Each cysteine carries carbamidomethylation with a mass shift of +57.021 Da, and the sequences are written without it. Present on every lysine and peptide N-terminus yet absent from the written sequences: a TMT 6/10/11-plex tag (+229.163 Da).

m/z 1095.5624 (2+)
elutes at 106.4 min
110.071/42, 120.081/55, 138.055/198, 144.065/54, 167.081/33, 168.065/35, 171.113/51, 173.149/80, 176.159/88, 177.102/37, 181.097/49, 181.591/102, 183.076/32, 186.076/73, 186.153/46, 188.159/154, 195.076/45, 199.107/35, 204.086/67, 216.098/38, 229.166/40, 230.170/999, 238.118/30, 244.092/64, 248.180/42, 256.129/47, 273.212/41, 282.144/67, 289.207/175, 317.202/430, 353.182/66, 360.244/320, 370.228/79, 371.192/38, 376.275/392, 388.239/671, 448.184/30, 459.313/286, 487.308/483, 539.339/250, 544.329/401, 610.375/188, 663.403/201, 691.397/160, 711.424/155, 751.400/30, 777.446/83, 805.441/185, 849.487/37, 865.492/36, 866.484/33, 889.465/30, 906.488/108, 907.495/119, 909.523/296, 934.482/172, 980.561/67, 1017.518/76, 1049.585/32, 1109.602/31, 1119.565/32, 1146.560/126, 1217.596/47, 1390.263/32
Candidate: SAVGFNEM(ox)EAPTTAYK
Certainty: 99%
Monoisotopic mass: 2189.1080 Da | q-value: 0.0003 | Order not shown by the fragments: P11-T12
Peak identities:
120.081 → Imm-F
171.113 → int. AV
181.097 → int. PT-H2O
199.107 → int. PT
216.098 → int. NE-CO
230.170 → cleaved tag
244.092 → int. NE
289.207 → a(1)+
317.202 → b(1)+
360.244 → a(2)+
370.228 → b(2)-H2O+
371.192 → int. APTT
376.275 → y(1)+
388.239 → b(2)+
448.184 → int. GFNE
459.313 → a(3)+
487.308 → b(3)+
539.339 → y(2)+
544.329 → b(4)+
610.375 → y(3)+
663.403 → a(5)+
691.397 → b(5)+
711.424 → y(4)+
777.446 → a(6)+
805.441 → b(6)+
906.488 → a(7)+
907.495 → a(7)+ isotope
909.523 → y(6)+
934.482 → b(7)+
980.561 → y(7)+
1017.518 → b(8)-CH4SO+
1109.602 → y(8)+
1146.560 → b(9)-CH4SO+
1217.596 → b(10)-CH4SO+

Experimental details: Species sampled: Sus scrofa domesticus. Experimental condition: material: lung tissue; tmt mix: control and hydrogen sulfide inhalation lung samples; fraction: fraction 4. Proteolysis was carried out with trypsin. The peptide ions were fragmented by HCD; the mass spectrometer was Orbitrap Fusion Lumos.